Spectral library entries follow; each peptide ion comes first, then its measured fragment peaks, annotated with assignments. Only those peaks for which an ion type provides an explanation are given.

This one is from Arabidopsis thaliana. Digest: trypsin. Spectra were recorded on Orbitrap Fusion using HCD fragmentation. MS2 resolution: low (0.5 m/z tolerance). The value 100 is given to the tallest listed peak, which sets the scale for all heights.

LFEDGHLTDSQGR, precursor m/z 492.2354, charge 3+
232.07 = 7 "y2"
233.14 = 71 "a2"
447.25 = 34 "y4"
457.17 = 15 "y8^2+ or b8^2+"
485.65 = 11 "y9^2+"
543.44 = 26 "y10^2+"
558.28 = 12 "b10^2+"
562.26 = 19 "y5 or b5"
607.74 = 36 "y11^2+"
663.33 = 100 "y6"
664.30 = 33 "y6 M+1"
672.39 = 14 "y12-18^2+"
681.26 = 41 "y12^2+"
758.37 = 8 "y7-18"
759.24 = 4 "y7-18 M+1"
776.43 = 79 "y7"
777.50 = 30 "y7 M+1"
970.47 = 7 "y9"
971.40 = 4 "y9 M+1"
1085.45 = 8 "y10"
1086.57 = 4 "y10 M+1"
Estimated probability: 0.99

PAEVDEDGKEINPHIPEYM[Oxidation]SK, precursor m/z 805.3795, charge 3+
216.10 = 5 "y2-18"
234.13 = 14 "y2"
270.15 = 7 "a3"
298.12 = 70 "b3"
369.25 = 11 "a4"
381.17 = 9 "y3"
397.28 = 15 "b4"
398.23 = 5 "b4 M+1"
512.23 = 14 "b5"
544.24 = 16 "y4"
545.17 = 6 "y4 M+1"
559.33 = 11 "y9^2+"
641.25 = 9 "b6"
673.29 = 7 "y5"
706.41 = 84 "y18^3+"
752.31 = 15 "y6-18"
756.29 = 11 "b7"
766.35 = 10 "b14^2+"
770.40 = 100 "y6"
771.38 = 40 "y6 M+1"
823.07 = 11 "b15^2+"
830.21 = 13 "y14^2+"
883.43 = 19 "y7"
884.37 = 14 "y7 M+1"
887.62 = 7 "y15^2+"
1020.43 = 9 "y8"
1021.39 = 5 "y8 M+1"
1059.07 = 8 "y18^2+"
1070.40 = 6 "b10"
1117.52 = 17 "y9"
1118.53 = 12 "y9 M+1"
1231.50 = 5 "y10"
1297.59 = 7 "b12"
Estimated probability: 0.98